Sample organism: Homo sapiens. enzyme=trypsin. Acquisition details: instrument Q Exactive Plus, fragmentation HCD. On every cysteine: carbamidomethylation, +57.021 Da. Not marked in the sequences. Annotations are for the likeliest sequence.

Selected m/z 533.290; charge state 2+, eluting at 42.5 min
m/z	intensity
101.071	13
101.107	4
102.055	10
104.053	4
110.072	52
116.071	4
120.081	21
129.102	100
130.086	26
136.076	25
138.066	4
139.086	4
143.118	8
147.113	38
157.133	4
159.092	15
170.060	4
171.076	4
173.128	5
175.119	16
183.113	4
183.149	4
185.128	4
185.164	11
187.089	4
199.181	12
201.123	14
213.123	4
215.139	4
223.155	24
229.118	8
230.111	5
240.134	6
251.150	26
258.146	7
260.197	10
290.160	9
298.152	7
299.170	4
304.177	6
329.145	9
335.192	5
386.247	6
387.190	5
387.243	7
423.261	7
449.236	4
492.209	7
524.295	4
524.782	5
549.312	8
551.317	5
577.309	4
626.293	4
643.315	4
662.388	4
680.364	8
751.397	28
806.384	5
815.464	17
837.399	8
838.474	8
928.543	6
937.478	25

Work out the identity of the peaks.
101.071 imm Q, 101.107 a1, 102.055 imm E, 129.102 y1-H2O, 130.086 y1-NH3, 136.076 imm Y, 147.113 y1, 159.092 imm W, 260.197 y2, 298.152 b2-NH3, 329.145 internal AEQ, 423.261 y3, 492.209 internal AEQY, 524.782 parent-NH3^2+, 551.317 y4, 626.293 b5-NH3, 643.315 b5, 680.364 y5, 751.397 y6, 806.384 b6, 937.478 y7

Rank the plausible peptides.
KWAEQYLK (99%)

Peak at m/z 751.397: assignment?
m/z 751.397 corresponds to y6, i.e. the last 6 residues (AEQYLK), charge 1+.